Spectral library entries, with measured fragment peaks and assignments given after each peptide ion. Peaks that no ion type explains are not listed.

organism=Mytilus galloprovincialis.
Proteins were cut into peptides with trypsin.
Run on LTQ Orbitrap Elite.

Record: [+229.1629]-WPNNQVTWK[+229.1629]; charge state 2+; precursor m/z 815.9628
230.17=100 "whole tag"
326.15=6 "internal PNN"
376.28=15 "y1"
388.26=19 "a1"
416.25=13 "b1"
454.21=8 "internal PNNQ"
562.36=8 "y2"
627.35=2 "b3"
663.40=17 "y3"
762.47=4 "y4"
869.45=5 "b5"
968.52=3 "b6"
1215.66=7 "y8"
Probability correct: 0.99

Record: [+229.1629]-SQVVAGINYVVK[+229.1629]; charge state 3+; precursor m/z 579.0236
136.08=49 "imm Y"
230.17=52 "whole tag"
376.28=43 "y1"
475.34=100 "y2"
516.34=17 "a3"
544.33=75 "b3"
574.42=15 "y3"
643.40=53 "b4"
714.43=33 "b5"
737.47=13 "y4"
771.46=94 "b6"
851.52=14 "y5"
884.54=18 "b7"
998.58=15 "b8"
Probability correct: 0.99

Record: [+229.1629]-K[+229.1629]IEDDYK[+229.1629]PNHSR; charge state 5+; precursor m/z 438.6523
102.05=2 "imm E"
110.07=19 "imm H"
136.08=65 "imm Y"
158.09=2 "y1-NH3"
175.12=10 "y1"
230.17=100 "whole tag"
252.11=3 "internal NH"
262.15=16 "y2"
294.22=2 "b1++"
349.16=2 "internal PNH"
382.18=5 "y3-NH3"
399.21=13 "y3"
496.23=9 "y4-NH3"
513.25=17 "y4"
593.28=10 "y5-NH3"
610.30=34 "y5"
944.57=13 "b4"
1059.60=33 "b5"
Probability correct: 0.99

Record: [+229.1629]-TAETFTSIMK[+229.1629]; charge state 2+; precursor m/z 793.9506
120.08=15 "imm F"
230.17=100 "whole tag"
303.22=17 "a1"
331.22=25 "b1"
374.26=9 "a2"
376.28=31 "y1"
402.26=18 "b2"
503.30=14 "a3"
507.32=26 "y2"
531.30=41 "b3"
604.35=11 "a4"
614.33=6 "b4-H2O"
620.40=9 "y3"
632.34=29 "b4"
707.43=18 "y4"
751.42=14 "a5"
779.41=19 "b5"
808.48=16 "y5"
880.46=20 "b6"
949.48=20 "b7-H2O"
955.55=9 "y6"
967.49=24 "b7"
1056.60=8 "y7"
1062.56=5 "b8-H2O"
1080.57=9 "b8"
1185.64=6 "y8"
1256.67=6 "y9"
Probability correct: 0.99

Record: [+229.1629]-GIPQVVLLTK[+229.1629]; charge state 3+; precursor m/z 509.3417
400.28=97 "b2"
477.32=34 "y2"
590.41=49 "y3"
625.39=100 "b4"
703.49=55 "y4"
Probability correct: 0.99

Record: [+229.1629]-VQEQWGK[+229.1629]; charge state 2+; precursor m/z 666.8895
101.07=5 "imm Q"
230.17=100 "whole tag"
301.24=27 "a1"
329.24=25 "b1"
376.28=12 "y1"
429.30=4 "a2"
433.30=27 "y2"
457.30=21 "b2"
558.34=11 "a3"
586.34=21 "b3"
619.38=21 "y3"
686.40=8 "a4"
714.40=24 "b4"
730.41=5 "y4-NH3"
747.44=9 "y4"
872.48=10 "a5"
876.48=6 "y5"
900.48=5 "b5"
957.50=4 "b6"
987.51=5 "y6-NH3"
1004.54=14 "y6"
1332.77=7 "prec"
Probability correct: 0.99